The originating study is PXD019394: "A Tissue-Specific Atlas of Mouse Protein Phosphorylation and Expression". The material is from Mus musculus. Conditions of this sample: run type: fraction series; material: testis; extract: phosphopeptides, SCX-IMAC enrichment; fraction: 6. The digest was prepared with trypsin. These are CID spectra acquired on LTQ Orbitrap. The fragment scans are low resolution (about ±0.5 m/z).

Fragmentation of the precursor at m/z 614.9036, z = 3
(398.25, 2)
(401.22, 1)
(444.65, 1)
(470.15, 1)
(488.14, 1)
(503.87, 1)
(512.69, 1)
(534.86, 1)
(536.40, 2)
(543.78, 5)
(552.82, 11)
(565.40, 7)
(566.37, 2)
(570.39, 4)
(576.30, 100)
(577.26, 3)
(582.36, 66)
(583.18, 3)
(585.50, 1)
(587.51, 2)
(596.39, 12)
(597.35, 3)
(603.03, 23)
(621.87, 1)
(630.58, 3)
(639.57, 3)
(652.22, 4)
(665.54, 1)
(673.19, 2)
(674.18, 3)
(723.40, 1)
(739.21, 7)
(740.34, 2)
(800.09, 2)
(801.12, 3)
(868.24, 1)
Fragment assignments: [(398.25, "y4"), (652.22, "y6 +SS(+79.97)"), (739.21, "y7 +S"), (801.12, "b8"), (552.82, "b11(2+) +SSE"), (596.39, "b12(2+) +S"), (674.18, "b14-H3PO4(2+)"), (582.36, "parent-H3PO4(3+)"), (740.34, "y7 M+1")]
Proposed peptide: AHS(+79.97)PAEGASSESSS(+79.97)PGPK
Match probability: 75%
Competing matches: AHS(+79.97)PAEGASSESS(+79.97)SPGPK - 10%; AHSPAEGAS(+79.97)SESSS(+79.97)PGPK - 5%
Precursor neutral mass: 1841.689 Da